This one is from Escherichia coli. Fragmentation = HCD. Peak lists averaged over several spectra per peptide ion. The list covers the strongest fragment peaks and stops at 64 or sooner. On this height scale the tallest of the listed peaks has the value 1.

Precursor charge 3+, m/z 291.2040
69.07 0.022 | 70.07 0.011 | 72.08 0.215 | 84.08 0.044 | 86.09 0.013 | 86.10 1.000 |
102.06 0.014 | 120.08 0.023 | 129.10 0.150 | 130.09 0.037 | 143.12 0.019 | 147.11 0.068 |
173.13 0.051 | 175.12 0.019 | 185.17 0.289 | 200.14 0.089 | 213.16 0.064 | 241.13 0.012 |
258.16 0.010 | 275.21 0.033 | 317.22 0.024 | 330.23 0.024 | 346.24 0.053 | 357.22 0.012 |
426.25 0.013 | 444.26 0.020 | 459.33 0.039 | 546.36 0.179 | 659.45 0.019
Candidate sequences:
#1 LVISIAKK	high, 99%
Calculated monoisotopic mass: 870.5902 Da; Matched intensity: 90%; Backbone bonds with an ion: 6 of 7; Source protein: RNA polymerase sigma factor RpoD (rpoD, P00579); Protein positions: 386-393; Organism: Escherichia coli; Order taken from the database: L1-V2
Annotation: 147.11 is y1 | 275.21 is y2 | 346.24 is y3 | 459.33 is y4 | 546.36 is y5 | 659.45 is y6 | 330.23 is y6 2+ | 213.16 is b2 | 129.10 is y1-H2O | 130.09 is y1-NH3 | 185.17 is a2 | 200.14 is int AK | 72.08 is Imm-V | 84.08 is Imm-K-NH3 | 86.10 is Imm-L/I